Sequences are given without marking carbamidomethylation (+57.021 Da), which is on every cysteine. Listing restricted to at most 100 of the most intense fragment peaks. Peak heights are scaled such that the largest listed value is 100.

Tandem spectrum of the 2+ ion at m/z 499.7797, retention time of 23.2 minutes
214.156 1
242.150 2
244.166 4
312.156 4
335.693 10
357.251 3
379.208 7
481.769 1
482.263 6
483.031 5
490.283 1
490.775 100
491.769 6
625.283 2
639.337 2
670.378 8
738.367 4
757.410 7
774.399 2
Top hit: QLSPTDLPK (99%)
Mods: none
Precursor mass error: +0.4 ppm
Share of listed intensity explained: 87%
Observed mass: 997.545 Da
Residues whose order the peaks leave open: Q1-L2, P4-D6, P8-K9
Fragment matches:
precursor-H2O++: 490.775
y_6++: 335.693
y_6: 670.378
y_7++: 379.208
y_7: 757.410
b_7-NH3: 738.367
y_2: 244.166
b_3-NH3: 312.156
y_3: 357.251
b_6-NH3: 625.283
b_2: 242.150
a_2: 214.156

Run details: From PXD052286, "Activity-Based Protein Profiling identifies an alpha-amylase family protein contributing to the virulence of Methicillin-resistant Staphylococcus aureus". The analysed material came from Staphylococcus aureus. Conditions of this sample: strain: USA300 JE2; material: cells; medium: tryptic soy agar with 100 mM MgCl2; time: 24 h growth; extract: streptavidin enrichment of probe-labelled proteins. enzyme=trypsin. Measured on LTQ Orbitrap (CID).